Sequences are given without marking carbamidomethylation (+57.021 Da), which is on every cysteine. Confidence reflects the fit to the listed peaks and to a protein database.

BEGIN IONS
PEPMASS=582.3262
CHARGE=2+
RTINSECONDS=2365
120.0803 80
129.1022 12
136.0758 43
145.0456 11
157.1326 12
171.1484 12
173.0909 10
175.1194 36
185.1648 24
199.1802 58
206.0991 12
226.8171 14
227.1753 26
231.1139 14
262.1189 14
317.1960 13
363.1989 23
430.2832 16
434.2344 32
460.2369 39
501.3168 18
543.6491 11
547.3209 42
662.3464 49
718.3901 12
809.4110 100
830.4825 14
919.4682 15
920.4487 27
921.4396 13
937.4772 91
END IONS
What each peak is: 175.12 y1+, 363.20 y3+, 434.23 y4+, 547.32 y5+, 662.35 y6+, 809.41 y7+, 937.48 y8+, 227.18 b2+, 919.47 y8-H2O+, 920.45 y8-NH3+, 460.24 y8-H2O++, 199.18 a2+, 173.09 int(AT), 120.08 Imm-F
Peptide: LLQFDLATSR, almost certain
PTMs: none
Formula: C52H86N14O16
Calculated mass: 1162.6346 Da
Error: +2.8 ppm
Explained intensity: 70%
Cleavages seen: 7 of 9
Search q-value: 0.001
Protein: Basic 7S globulin-like (OLEA9_A000462, A0A8S0VLB5)
Measured neutral mass: 1162.638 Da
Specificity: one end was not made by the enzyme

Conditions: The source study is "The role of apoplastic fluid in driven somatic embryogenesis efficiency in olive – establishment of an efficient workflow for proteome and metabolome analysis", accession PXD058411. The sample comes from Olea europaea subsp. europaea. Protease for the digest: trypsin. Source instrument: Orbitrap Exploris 240.